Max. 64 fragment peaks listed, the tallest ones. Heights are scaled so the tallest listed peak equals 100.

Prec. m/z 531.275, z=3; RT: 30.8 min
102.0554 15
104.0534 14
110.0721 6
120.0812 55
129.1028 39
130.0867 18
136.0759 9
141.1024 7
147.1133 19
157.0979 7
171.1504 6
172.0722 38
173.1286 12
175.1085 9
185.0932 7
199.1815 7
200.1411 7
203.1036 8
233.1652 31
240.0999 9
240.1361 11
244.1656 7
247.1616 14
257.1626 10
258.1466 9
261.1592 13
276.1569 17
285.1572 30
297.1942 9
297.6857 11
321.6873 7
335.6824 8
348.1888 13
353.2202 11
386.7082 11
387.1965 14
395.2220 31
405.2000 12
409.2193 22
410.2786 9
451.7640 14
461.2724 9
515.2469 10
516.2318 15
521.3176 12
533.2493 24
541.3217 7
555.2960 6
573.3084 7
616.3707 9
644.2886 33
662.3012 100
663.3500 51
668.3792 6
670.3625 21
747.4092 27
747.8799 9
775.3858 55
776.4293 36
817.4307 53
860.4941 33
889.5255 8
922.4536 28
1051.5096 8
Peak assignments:
* 102.06 = immonium E
* 104.05 = immonium M
* 120.08 = immonium F
* 129.10 = y1-H2O
* 130.09 = y1-NH3
* 141.10 = a2
* 147.11 = y1
* 200.14 = AK internal
* 203.10 = y3^2
* 233.17 = FI-CO internal
* 258.15 = y2-H2O
* 261.16 = FI internal
* 276.16 = y2
* 297.19 = b3
* 335.68 = b6^2
* 405.20 = y3
* 409.22 = b7^2
* 410.28 = b4
* 515.25 = y4-H2O
* 516.23 = y4-NH3
* 541.32 = b5
* 644.29 = y5-H2O
* 662.30 = y5
* 670.36 = b6
* 747.88 = y12^2
* 775.39 = y6
* 817.43 = b7
* 922.45 = y7
Possible peptides:
1) PAKLMEFIEQEEK (0.99)
Elemental formula: C71H114N16O23S
Theoretical neutral mass: 1590.7963 Da
Share of listed intensity explained: 55%
Cleavages seen: 10 of 12
Precursor neutral mass: 1590.803 Da
Peptide ends: one end was not made by the enzyme

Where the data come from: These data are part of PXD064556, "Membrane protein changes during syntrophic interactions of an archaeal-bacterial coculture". The study's record names Nitratidesulfovibrio vulgaris str. Hildenborough and Methanococcus maripaludis S2. Conditions of this sample: material: whole cells; medium: CCMA medium, anaerobic, 37 °C; time: stationary phase. Cleavage enzyme: trypsin. Spectra from Orbitrap Exploris 480, fragmentation method HCD.